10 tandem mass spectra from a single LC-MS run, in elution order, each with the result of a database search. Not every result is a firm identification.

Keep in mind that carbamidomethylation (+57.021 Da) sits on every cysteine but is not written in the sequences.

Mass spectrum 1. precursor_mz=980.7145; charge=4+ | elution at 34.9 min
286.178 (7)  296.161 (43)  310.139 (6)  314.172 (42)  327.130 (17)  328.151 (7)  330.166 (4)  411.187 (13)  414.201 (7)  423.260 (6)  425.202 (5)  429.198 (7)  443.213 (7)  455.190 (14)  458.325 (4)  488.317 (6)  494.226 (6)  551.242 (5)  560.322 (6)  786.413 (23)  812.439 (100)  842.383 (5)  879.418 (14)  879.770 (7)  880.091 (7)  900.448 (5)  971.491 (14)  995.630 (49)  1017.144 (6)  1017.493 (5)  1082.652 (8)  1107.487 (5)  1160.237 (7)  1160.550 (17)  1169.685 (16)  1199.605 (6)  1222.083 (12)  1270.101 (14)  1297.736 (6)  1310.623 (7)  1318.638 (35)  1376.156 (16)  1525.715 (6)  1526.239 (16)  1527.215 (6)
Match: [Acetyl]-ATVEPETTPTTNPPPAEEEKTESNQEVANPEHYIK (confidence 0.90)
Annotated peaks:
286.178 (7) [a3]  296.161 (43) [b3-H2O]  310.139 (6) [int. PET-H2O]  314.172 (42) [b3]  327.130 (17) [?]  328.151 (7) [int. PET]  330.166 (4) [int. TVE]  411.187 (13) [?]  414.201 (7) [int. PTTN]  423.260 (6) [y3]  425.202 (5) [b4-H2O]  429.198 (7) [int. PETT]  443.213 (7) [b4]  455.190 (14) [?]  458.325 (4) [?]  488.317 (6) [?]  494.226 (6) [?]  551.242 (5) [?]  560.322 (6) [y4]  786.413 (23) [y6]  812.439 (100) [?]  842.383 (5) [?]  879.418 (14) [y23³⁺]  879.770 (7) [?]  880.091 (7) [?]  900.448 (5) [y7]  971.491 (14) [y8]  995.630 (49) [?]  1017.144 (6) [y27³⁺]  1017.493 (5) [?]  1082.652 (8) [?]  1107.487 (5) [?]  1160.237 (7) [?]  1160.550 (17) [?]  1169.685 (16) [?]  1199.605 (6) [y10]  1222.083 (12) [?]  1270.101 (14) [y22²⁺]  1297.736 (6) [?]  1310.623 (7) [y11-NH3]  1318.638 (35) [y23²⁺]  1376.156 (16) [?]  1525.715 (6) [?]  1526.239 (16) [?]  1527.215 (6) [?]

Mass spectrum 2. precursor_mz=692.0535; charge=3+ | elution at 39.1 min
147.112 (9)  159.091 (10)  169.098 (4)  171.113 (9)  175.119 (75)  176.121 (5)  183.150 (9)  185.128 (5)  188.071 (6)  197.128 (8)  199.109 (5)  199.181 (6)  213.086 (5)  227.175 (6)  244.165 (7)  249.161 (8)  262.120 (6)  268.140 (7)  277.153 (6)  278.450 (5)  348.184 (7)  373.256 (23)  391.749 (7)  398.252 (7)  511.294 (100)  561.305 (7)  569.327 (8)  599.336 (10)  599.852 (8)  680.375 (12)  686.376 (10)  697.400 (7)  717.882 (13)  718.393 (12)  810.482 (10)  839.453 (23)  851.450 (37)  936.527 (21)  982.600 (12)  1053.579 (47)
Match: LQRIEGLQDYTIRDVVR (confidence 0.90)
Annotated peaks:
147.112 (9) [?]  159.091 (10) [?]  169.098 (4) [?]  171.113 (9) [int. GL]  175.119 (75) [y1]  176.121 (5) [y1 M+1]  183.150 (9) [?]  185.128 (5) [?]  188.071 (6) [?]  197.128 (8) [?]  199.109 (5) [?]  199.181 (6) [?]  213.086 (5) [?]  227.175 (6) [?]  244.165 (7) [?]  249.161 (8) [?]  262.120 (6) [?]  268.140 (7) [?]  277.153 (6) [?]  278.450 (5) [?]  348.184 (7) [?]  373.256 (23) [y3]  391.749 (7) [?]  398.252 (7) [b3]  511.294 (100) [y8²⁺]  561.305 (7) [?]  569.327 (8) [?]  599.336 (10) [?]  599.852 (8) [?]  680.375 (12) [b6-NH3]  686.376 (10) [prec-NH3³⁺]  697.400 (7) [b6]  717.882 (13) [y12²⁺]  718.393 (12) [?]  810.482 (10) [b7]  839.453 (23) [?]  851.450 (37) [b14²⁺]  936.527 (21) [?]  982.600 (12) [?]  1053.579 (47) [b9]

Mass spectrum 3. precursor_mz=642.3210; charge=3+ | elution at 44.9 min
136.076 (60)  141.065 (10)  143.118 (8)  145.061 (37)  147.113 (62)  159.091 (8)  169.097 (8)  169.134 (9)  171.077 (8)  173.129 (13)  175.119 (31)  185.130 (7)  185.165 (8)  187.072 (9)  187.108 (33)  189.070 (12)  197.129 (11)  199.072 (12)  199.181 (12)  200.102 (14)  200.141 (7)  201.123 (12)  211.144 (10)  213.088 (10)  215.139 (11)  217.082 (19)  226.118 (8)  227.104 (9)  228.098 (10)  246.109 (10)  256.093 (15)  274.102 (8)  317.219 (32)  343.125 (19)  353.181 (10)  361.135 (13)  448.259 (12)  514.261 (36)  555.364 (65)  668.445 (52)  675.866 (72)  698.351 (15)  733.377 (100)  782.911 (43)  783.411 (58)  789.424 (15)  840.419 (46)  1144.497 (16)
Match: SGTDVDAANLRETFMGLK (confidence 0.90)
Annotated peaks:
136.076 (60) [?]  141.065 (10) [?]  143.118 (8) [?]  145.061 (37) [b2]  147.113 (62) [y1]  159.091 (8) [?]  169.097 (8) [?]  169.134 (9) [?]  171.077 (8) [?]  173.129 (13) [?]  175.119 (31) [?]  185.130 (7) [?]  185.165 (8) [?]  187.072 (9) [int. DA]  187.108 (33) [?]  189.070 (12) [int. MG]  197.129 (11) [?]  199.072 (12) [int. TD-H2O]  199.181 (12) [?]  200.102 (14) [?]  200.141 (7) [?]  201.123 (12) [?]  211.144 (10) [?]  213.088 (10) [?]  215.139 (11) [?]  217.082 (19) [int. TD]  226.118 (8) [?]  227.104 (9) [?]  228.098 (10) [b3-H2O]  246.109 (10) [b3]  256.093 (15) [int. GTD-H2O]  274.102 (8) [int. GTD]  317.219 (32) [y3]  343.125 (19) [b4-H2O]  353.181 (10) [?]  361.135 (13) [b4]  448.259 (12) [y4]  514.261 (36) [?]  555.364 (65) [?]  668.445 (52) [?]  675.866 (72) [y12²⁺]  698.351 (15) [?]  733.377 (100) [y13²⁺]  782.911 (43) [y14²⁺]  783.411 (58) [y14²⁺ M+1]  789.424 (15) [?]  840.419 (46) [y15²⁺]  1144.497 (16) [?]

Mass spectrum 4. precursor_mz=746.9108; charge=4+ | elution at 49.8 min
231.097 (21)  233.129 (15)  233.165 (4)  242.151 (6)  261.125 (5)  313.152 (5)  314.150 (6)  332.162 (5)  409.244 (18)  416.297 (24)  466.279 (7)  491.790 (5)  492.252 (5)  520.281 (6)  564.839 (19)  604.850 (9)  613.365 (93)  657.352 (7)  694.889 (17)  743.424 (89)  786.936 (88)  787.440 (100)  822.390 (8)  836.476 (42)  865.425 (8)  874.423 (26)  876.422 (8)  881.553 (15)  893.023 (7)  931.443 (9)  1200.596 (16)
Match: VGLPSQQGFSAQLVSPYPPALPQRPPPR (confidence 0.90)
Annotated peaks:
231.097 (21) [?]  233.129 (15) [int. PY-CO]  233.165 (4) [?]  242.151 (6) [int. QL]  261.125 (5) [int. PY]  313.152 (5) [int. PSQ]  314.150 (6) [int. QQG]  332.162 (5) [?]  409.244 (18) [y11³⁺]  416.297 (24) [?]  466.279 (7) [y4]  491.790 (5) [?]  492.252 (5) [?]  520.281 (6) [?]  564.839 (19) [y10²⁺]  604.850 (9) [y11-NH3²⁺]  613.365 (93) [y11²⁺]  657.352 (7) [?]  694.889 (17) [y12²⁺]  743.424 (89) [y13²⁺]  786.936 (88) [y14²⁺]  787.440 (100) [y14²⁺ M+1]  822.390 (8) [?]  836.476 (42) [y15²⁺]  865.425 (8) [?]  874.423 (26) [?]  876.422 (8) [?]  881.553 (15) [?]  893.023 (7) [y16²⁺]  931.443 (9) [?]  1200.596 (16) [b12]

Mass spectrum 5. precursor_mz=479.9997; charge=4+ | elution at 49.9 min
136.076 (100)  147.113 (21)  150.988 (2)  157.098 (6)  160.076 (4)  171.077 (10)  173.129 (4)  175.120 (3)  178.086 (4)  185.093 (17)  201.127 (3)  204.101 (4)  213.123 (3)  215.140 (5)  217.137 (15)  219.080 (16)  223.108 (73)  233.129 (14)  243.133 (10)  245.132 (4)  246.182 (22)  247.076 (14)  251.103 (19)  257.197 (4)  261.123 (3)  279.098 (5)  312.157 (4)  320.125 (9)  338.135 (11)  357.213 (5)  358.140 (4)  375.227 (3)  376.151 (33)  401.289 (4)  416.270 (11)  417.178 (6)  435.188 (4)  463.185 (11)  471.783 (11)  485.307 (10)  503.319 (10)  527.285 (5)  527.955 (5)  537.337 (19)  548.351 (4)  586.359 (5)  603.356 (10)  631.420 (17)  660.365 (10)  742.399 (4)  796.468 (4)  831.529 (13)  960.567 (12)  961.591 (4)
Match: SYSPYDMLESIKKEVK (confidence 0.99)
Annotated peaks:
136.076 (100) [Y immonium]  147.113 (21) [y1]  150.988 (2) [?]  157.098 (6) [int. SP-CO]  160.076 (4) [?]  171.077 (10) [?]  173.129 (4) [?]  175.120 (3) [?]  178.086 (4) [?]  185.093 (17) [int. SP]  201.127 (3) [?]  204.101 (4) [?]  213.123 (3) [?]  215.140 (5) [int. LE-CO]  217.137 (15) [int. ML-CO]  219.080 (16) [int. DM-CO]  223.108 (73) [a2]  233.129 (14) [int. PY-CO]  243.133 (10) [int. LE]  245.132 (4) [int. ML]  246.182 (22) [y2]  247.076 (14) [int. DM]  251.103 (19) [b2]  257.197 (4) [int. KK]  261.123 (3) [int. PY]  279.098 (5) [int. YD]  312.157 (4) [?]  320.125 (9) [b3-H2O]  338.135 (11) [b3]  357.213 (5) [y3-H2O]  358.140 (4) [?]  375.227 (3) [y3]  376.151 (33) [int. PYD]  401.289 (4) [?]  416.270 (11) [y7²⁺]  417.178 (6) [b4-H2O]  435.188 (4) [b4]  463.185 (11) [int. SPYD]  471.783 (11) [y8-H2O²⁺]  485.307 (10) [y4-H2O]  503.319 (10) [y4]  527.285 (5) [y13³⁺]  527.955 (5) [?]  537.337 (19) [y9²⁺]  548.351 (4) [?]  586.359 (5) [?]  603.356 (10) [?]  631.420 (17) [y5]  660.365 (10) [y11²⁺]  742.399 (4) [?]  796.468 (4) [?]  831.529 (13) [y7]  960.567 (12) [y8]  961.591 (4) [?]

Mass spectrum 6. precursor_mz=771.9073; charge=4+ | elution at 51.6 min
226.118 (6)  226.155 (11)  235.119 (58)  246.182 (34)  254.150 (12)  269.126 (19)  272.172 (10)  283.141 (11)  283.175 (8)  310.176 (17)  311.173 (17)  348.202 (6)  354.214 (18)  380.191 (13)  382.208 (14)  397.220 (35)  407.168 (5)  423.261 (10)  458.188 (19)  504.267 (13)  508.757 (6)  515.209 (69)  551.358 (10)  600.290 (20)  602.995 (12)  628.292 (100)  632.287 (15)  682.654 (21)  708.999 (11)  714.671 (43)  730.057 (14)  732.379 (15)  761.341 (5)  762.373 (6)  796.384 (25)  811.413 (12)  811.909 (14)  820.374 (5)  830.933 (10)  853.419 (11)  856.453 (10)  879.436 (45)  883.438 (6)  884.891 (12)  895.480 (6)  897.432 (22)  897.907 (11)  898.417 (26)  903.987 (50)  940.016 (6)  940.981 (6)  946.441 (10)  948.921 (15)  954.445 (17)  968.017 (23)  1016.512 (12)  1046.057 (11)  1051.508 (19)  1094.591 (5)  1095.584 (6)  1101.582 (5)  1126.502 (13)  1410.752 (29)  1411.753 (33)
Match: [Acetyl]-MFHGIPATPGVGAPGNKPELYEEVKLYK (confidence 0.90)
Annotated peaks:
226.118 (6) [int. GAP]  226.155 (11) [?]  235.119 (58) [?]  246.182 (34) [?]  254.150 (12) [int. PGV]  269.126 (19) [int. PGN]  272.172 (10) [?]  283.141 (11) [int. GAPG]  283.175 (8) [?]  310.176 (17) [y2]  311.173 (17) [int. PGVG]  348.202 (6) [?]  354.214 (18) [?]  380.191 (13) [?]  382.208 (14) [int. PGVGA]  397.220 (35) [int. PGNK]  407.168 (5) [?]  423.261 (10) [y3]  458.188 (19) [b3]  504.267 (13) [?]  508.757 (6) [?]  515.209 (69) [b4]  551.358 (10) [y4]  600.290 (20) [?]  602.995 (12) [y15³⁺]  628.292 (100) [b5]  632.287 (15) [?]  682.654 (21) [?]  708.999 (11) [?]  714.671 (43) [?]  730.057 (14) [y20³⁺]  732.379 (15) [?]  761.341 (5) [int. PELYEE]  762.373 (6) [?]  796.384 (25) [b7]  811.413 (12) [?]  811.909 (14) [?]  820.374 (5) [?]  830.933 (10) [?]  853.419 (11) [?]  856.453 (10) [?]  879.436 (45) [?]  883.438 (6) [?]  884.891 (12) [?]  895.480 (6) [y15-NH3²⁺]  897.432 (22) [b8]  897.907 (11) [?]  898.417 (26) [?]  903.987 (50) [y15²⁺]  940.016 (6) [?]  940.981 (6) [?]  946.441 (10) [?]  948.921 (15) [?]  954.445 (17) [?]  968.017 (23) [y17²⁺]  1016.512 (12) [?]  1046.057 (11) [y19²⁺]  1051.508 (19) [b10]  1094.591 (5) [y20²⁺]  1095.584 (6) [?]  1101.582 (5) [?]  1126.502 (13) [?]  1410.752 (29) [y11]  1411.753 (33) [y11 M+1]

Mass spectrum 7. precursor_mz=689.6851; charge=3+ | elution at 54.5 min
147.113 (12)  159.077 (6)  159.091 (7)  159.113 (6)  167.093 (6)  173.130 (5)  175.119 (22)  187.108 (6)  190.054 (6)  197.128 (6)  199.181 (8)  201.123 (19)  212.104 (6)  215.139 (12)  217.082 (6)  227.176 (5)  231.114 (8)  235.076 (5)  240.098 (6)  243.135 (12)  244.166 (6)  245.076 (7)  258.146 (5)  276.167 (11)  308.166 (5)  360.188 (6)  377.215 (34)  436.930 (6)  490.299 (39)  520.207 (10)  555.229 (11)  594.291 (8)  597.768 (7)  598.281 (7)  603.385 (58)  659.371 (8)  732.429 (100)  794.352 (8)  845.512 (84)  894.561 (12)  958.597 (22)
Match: SM[Oxidation]KGTGTDEDALIEILTTR (confidence 0.99)
Annotated peaks:
147.113 (12) [?]  159.077 (6) [int. GT]  159.091 (7) [?]  159.113 (6) [?]  167.093 (6) [?]  173.130 (5) [?]  175.119 (22) [y1]  187.108 (6) [?]  190.054 (6) [?]  197.128 (6) [int. LT-H2O]  199.181 (8) [int. LI-CO]  201.123 (19) [?]  212.104 (6) [?]  215.139 (12) [int. LT]  217.082 (6) [int. TD]  227.176 (5) [int. LI]  231.114 (8) [?]  235.076 (5) [b2]  240.098 (6) [?]  243.135 (12) [int. IE]  244.166 (6) [?]  245.076 (7) [int. DE]  258.146 (5) [?]  276.167 (11) [y2]  308.166 (5) [?]  360.188 (6) [y3-NH3]  377.215 (34) [y3]  436.930 (6) [?]  490.299 (39) [y4]  520.207 (10) [?]  555.229 (11) [b11²⁺]  594.291 (8) [?]  597.768 (7) [?]  598.281 (7) [?]  603.385 (58) [y5]  659.371 (8) [?]  732.429 (100) [y6]  794.352 (8) [?]  845.512 (84) [y7]  894.561 (12) [?]  958.597 (22) [y8]

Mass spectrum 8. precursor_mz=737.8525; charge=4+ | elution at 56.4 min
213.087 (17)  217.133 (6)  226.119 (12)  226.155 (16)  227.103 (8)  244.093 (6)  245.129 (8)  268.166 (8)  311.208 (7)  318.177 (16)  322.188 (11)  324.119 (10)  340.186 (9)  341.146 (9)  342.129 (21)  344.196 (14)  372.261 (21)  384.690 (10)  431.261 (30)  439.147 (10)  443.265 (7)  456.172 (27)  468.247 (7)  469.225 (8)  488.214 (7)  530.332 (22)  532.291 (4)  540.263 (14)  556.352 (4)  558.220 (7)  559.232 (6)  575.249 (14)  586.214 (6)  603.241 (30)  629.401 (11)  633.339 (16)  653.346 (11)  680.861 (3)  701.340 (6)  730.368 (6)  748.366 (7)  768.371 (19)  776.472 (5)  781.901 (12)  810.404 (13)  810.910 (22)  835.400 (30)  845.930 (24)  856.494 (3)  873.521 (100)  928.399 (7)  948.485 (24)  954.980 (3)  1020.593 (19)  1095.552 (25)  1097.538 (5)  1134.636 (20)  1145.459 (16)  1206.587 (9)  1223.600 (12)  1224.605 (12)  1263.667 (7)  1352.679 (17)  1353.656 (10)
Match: AIHM[Oxidation]ALDCCGIAGPLEQFISDTCPKK (confidence 0.99)
Annotated peaks:
213.087 (17) [?]  217.133 (6) [?]  226.119 (12) [int. AGP]  226.155 (16) [?]  227.103 (8) [?]  244.093 (6) [?]  245.129 (8) [?]  268.166 (8) [int. GPL]  311.208 (7) [?]  318.177 (16) [?]  322.188 (11) [b3]  324.119 (10) [?]  340.186 (9) [int. PLE]  341.146 (9) [?]  342.129 (21) [?]  344.196 (14) [?]  372.261 (21) [y3]  384.690 (10) [b7²⁺]  431.261 (30) [?]  439.147 (10) [?]  443.265 (7) [?]  456.172 (27) [?]  468.247 (7) [int. PLEQ]  469.225 (8) [b4]  488.214 (7) [?]  530.332 (22) [?]  532.291 (4) [y4]  540.263 (14) [b5]  556.352 (4) [?]  558.220 (7) [?]  559.232 (6) [?]  575.249 (14) [?]  586.214 (6) [?]  603.241 (30) [?]  629.401 (11) [?]  633.339 (16) [y5]  653.346 (11) [b6]  680.861 (3) [?]  701.340 (6) [?]  730.368 (6) [?]  748.366 (7) [y6]  768.371 (19) [b7]  776.472 (5) [?]  781.901 (12) [y13²⁺]  810.404 (13) [y14²⁺]  810.910 (22) [y14²⁺ M+1]  835.400 (30) [y7]  845.930 (24) [y15²⁺]  856.494 (3) [?]  873.521 (100) [?]  928.399 (7) [b8]  948.485 (24) [y8]  954.980 (3) [?]  1020.593 (19) [?]  1095.552 (25) [y9]  1097.538 (5) [?]  1134.636 (20) [?]  1145.459 (16) [b10]  1206.587 (9) [y10-NH3]  1223.600 (12) [y10]  1224.605 (12) [y10 M+1]  1263.667 (7) [?]  1352.679 (17) [?]  1353.656 (10) [?]

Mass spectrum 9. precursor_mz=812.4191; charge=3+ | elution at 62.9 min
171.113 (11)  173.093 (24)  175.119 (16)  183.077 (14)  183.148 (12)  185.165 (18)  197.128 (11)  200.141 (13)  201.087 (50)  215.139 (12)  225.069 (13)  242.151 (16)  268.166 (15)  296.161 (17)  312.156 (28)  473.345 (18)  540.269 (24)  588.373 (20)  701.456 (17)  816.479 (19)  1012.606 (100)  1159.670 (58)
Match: EALTDADDFGLQFPVDLDVKVK (confidence 0.90)
Annotated peaks:
171.113 (11) [int. GL]  173.093 (24) [a2]  175.119 (16) [?]  183.077 (14) [b2-H2O]  183.148 (12) [?]  185.165 (18) [?]  197.128 (11) [int. PV]  200.141 (13) [?]  201.087 (50) [b2]  215.139 (12) [int. LT]  225.069 (13) [?]  242.151 (16) [int. LQ]  268.166 (15) [?]  296.161 (17) [b3-H2O]  312.156 (28) [int. PVD]  473.345 (18) [y4]  540.269 (24) [int. PVDLD]  588.373 (20) [y5]  701.456 (17) [y6]  816.479 (19) [y7]  1012.606 (100) [y9]  1159.670 (58) [y10]

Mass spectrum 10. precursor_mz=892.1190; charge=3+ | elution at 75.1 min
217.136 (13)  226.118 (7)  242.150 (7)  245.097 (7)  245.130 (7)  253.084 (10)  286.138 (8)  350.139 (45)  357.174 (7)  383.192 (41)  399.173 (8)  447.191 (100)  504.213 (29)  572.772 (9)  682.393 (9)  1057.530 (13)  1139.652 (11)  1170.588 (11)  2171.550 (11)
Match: IKESWGLQDLVNDFGNLQLGPPM[Oxidation]S (confidence 0.60)
Annotated peaks:
217.136 (13) [?]  226.118 (7) [?]  242.150 (7) [int. LQ]  245.097 (7) [int. PM[Oxidation]]  245.130 (7) [?]  253.084 (10) [y2]  286.138 (8) [y3-CH4SO]  350.139 (45) [y3]  357.174 (7) [?]  383.192 (41) [y4-CH4SO]  399.173 (8) [int. GPPM[Oxidation]]  447.191 (100) [y4]  504.213 (29) [y5]  572.772 (9) [?]  682.393 (9) [?]  1057.530 (13) [b9]  1139.652 (11) [?]  1170.588 (11) [?]  2171.550 (11) [?]

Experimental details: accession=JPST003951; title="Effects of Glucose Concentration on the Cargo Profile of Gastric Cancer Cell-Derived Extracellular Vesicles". The sample material stems from Mus musculus. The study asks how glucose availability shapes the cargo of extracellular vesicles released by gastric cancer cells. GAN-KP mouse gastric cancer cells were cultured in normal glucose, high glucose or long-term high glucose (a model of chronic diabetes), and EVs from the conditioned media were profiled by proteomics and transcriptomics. Recorded for this sample: strain: GAN-KP gastric cancer cells; material: extracellular vesicles from conditioned medium. Digestion protease: trypsin. The peptides were measured on Q Exactive.